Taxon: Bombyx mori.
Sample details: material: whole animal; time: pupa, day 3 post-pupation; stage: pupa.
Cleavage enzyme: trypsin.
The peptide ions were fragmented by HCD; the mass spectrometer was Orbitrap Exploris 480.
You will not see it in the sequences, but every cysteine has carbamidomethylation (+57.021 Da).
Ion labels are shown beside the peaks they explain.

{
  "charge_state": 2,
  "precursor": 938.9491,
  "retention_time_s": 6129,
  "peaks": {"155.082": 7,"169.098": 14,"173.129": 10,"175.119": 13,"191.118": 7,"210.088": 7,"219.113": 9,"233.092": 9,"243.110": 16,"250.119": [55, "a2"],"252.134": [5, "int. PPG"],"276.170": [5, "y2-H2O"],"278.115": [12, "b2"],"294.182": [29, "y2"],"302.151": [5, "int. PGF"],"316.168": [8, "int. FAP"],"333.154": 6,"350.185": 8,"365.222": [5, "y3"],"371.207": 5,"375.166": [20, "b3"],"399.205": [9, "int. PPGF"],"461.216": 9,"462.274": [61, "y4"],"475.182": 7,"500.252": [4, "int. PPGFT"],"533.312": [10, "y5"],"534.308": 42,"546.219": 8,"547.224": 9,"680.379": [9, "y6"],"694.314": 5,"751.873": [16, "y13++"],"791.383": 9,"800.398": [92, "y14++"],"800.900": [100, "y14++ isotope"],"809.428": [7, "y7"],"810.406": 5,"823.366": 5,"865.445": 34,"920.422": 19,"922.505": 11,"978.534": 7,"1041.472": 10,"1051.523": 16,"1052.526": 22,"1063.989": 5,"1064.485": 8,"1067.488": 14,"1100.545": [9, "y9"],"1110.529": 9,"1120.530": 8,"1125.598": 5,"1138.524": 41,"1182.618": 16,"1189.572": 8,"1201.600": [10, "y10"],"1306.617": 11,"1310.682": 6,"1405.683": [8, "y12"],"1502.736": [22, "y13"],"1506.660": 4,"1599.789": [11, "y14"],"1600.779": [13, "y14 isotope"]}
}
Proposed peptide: NYPPGFTYQEFAPAFK (99%)
Mods: none; Formula: C92H121N19O24; Error: +0.2 ppm; Explained intensity: 53%; Source protein: Putative alpha-L-fucosidase (BmFucA, A0A8D5Y487); Organism: Bombyx mori